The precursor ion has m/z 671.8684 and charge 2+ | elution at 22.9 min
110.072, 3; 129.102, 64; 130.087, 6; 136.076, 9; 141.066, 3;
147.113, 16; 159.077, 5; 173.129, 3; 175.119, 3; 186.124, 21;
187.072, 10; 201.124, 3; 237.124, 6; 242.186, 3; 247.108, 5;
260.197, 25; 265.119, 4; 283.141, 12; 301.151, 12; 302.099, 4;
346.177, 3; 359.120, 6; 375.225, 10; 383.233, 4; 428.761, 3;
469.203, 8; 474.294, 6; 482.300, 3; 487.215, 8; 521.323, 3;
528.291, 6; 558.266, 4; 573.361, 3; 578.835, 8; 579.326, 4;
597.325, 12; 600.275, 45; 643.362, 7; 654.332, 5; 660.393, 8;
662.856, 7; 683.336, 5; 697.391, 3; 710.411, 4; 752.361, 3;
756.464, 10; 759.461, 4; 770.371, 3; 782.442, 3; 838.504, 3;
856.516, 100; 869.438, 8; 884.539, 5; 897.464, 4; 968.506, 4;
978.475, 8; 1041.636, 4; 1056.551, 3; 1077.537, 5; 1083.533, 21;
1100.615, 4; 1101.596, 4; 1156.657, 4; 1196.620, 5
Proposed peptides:
* GEDGKPVSVVDLK (confidence 99%)
Formula: C58H99N15O21 | Calculated monoisotopic mass: 1341.7140 Da | From protein: 3-dehydroquinate synthase (aroB', Q6M1B0) | Species: Methanococcus maripaludis | Order taken from the database: G1-E2
Marked peaks:
  147.113 y1
  260.197 y2
  375.225 y3
  474.294 y4
  573.361 y5
  660.393 y6
  759.461 y7
  856.516 y8
  428.761 y8 2+
  1041.636 y10
  521.323 y10 2+
  1156.657 y11
  578.835 y11 2+
  187.072 b2
  302.099 b3
  359.120 b4
  487.215 b5
  683.336 b7
  770.371 b8
  869.438 b9
  968.506 b10
  1083.533 b11
  1196.620 b12
  129.102 y1-H2O
  130.087 y1-NH3
  242.186 y2-H2O
  838.504 y8-H2O
  469.203 b5-H2O
  752.361 b8-H2O
  159.077 a2
  662.856 precursor-H2O 2+
  186.124 int GK
  301.151 int DGK
  482.300 int PVSVV
  597.325 int PVSVVD

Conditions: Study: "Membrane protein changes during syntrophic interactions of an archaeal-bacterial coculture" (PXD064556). Organisms in this study: Nitratidesulfovibrio vulgaris str. Hildenborough and Methanococcus maripaludis S2. The digestion used trypsin. Acquisition details: instrument Orbitrap Exploris 480, fragmentation HCD.